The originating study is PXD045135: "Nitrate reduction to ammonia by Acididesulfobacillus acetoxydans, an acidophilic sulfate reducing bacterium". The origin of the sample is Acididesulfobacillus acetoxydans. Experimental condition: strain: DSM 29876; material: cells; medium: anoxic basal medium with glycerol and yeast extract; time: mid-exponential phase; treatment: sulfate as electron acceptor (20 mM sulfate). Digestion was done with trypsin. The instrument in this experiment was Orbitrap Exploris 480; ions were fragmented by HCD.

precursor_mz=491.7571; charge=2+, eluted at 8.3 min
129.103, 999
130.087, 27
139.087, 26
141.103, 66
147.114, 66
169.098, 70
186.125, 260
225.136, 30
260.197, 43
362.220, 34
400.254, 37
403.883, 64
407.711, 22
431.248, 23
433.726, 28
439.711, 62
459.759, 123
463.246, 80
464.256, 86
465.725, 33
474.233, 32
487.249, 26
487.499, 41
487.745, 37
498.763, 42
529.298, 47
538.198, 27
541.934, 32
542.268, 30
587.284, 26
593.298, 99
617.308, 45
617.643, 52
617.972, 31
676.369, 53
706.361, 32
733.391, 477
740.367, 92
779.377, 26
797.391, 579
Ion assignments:
* 147.114 = y1 +K
* 260.197 = y2 +I
* 464.256 = y4 +GM(+15.99)
* 593.298 = y5 +E
* 740.367 = y6 +F
* 797.391 = y7 +G
* 463.246 = y8^2+ +K
* 186.125 = b2 +GK
* 129.103 = y1-18
* 130.087 = y1-17
* 400.254 = y4-64
* 529.298 = y5-64
* 676.369 = y6-64
* 733.391 = y7-64
* 779.377 = y7-18
* 431.248 = y8-64^2+
* 169.098 = b2-17
* 225.136 = b3-18
* 459.759 = p-64^2+
Best match: GKGFEGM(+15.99)IK
How sure: high
PTMs: oxidation on M7
Formula: C43H71N11O13S
Explained intensity: 80%
Bonds covered: 7 of 8
Observed mass: 981.500 Da
Stretches of unproven order: G6-M7